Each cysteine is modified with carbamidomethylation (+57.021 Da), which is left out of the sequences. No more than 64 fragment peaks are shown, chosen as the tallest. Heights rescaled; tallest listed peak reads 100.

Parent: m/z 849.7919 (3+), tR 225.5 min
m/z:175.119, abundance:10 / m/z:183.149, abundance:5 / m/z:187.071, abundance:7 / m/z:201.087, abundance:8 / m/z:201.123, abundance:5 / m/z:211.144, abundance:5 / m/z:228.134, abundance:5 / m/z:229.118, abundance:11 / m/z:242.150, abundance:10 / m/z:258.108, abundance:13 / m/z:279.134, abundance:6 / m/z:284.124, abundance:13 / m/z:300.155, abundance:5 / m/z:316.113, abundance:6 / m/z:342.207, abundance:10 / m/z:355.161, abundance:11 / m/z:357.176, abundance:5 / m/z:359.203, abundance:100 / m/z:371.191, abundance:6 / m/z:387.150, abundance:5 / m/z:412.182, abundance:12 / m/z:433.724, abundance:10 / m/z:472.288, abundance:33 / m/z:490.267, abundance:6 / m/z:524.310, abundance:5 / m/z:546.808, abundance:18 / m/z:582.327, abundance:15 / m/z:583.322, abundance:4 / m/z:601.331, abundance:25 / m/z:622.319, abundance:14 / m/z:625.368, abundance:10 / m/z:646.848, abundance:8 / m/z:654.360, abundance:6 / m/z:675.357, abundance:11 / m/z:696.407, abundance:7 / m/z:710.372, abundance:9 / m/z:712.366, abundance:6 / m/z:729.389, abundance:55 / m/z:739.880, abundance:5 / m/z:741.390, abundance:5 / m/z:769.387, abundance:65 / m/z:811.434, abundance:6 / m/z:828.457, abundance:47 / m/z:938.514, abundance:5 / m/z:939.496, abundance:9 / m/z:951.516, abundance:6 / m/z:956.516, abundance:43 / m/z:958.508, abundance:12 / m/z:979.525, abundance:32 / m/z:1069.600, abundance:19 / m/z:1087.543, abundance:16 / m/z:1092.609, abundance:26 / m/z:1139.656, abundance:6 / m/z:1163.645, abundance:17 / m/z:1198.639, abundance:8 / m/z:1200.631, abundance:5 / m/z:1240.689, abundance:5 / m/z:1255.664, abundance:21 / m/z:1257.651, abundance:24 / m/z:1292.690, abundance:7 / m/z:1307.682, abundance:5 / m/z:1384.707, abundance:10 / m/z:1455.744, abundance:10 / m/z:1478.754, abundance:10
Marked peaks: 175.119 -> y1+, 359.203 -> y3+, 472.288 -> y4+, 601.331 -> y5+, 729.389 -> y6+, 828.457 -> y7+, 956.516 -> y8+, 1069.600 -> y9+, 1198.639 -> y10+, 1255.664 -> y11+, 1384.707 -> y12+, 1455.744 -> y13+, 284.124 -> b3+, 355.161 -> b4+, 412.182 -> b5+, 622.319 -> b7+, 769.387 -> b8+, 979.525 -> b10+, 1092.609 -> b11+, 1163.645 -> b12+, 1292.690 -> b13+, 1478.754 -> b15+, 228.134 -> y4-NH3++, 583.322 -> y5-H2O+, 712.366 -> y6-NH3+, 811.434 -> y7-NH3+, 938.514 -> y8-H2O+, 939.496 -> y8-NH3+, 741.390 -> a8+, 183.149 -> internal-PL-CO, 187.071 -> internal-EG, 201.087 -> internal-AE, 211.144 -> internal-PL, 242.150 -> internal-LQ, 258.108 -> internal-QE, 300.155 -> internal-GEL, 316.113 -> internal-EGE, 357.176 -> internal-VQE, 371.191 -> internal-ELQ, 387.150 -> internal-AEGE, 524.310 -> internal-PLLAE
Candidate peptides:
* DPAAGPLFPLLAEGELQVQELPSR (fair, 75%)
* PDAAGPLFPLLAEGELQVQELPSR (speculative, 10%)

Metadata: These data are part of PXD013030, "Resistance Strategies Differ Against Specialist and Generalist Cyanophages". Digestion protease: trypsin. Instrument and fragmentation method: Q Exactive, HCD.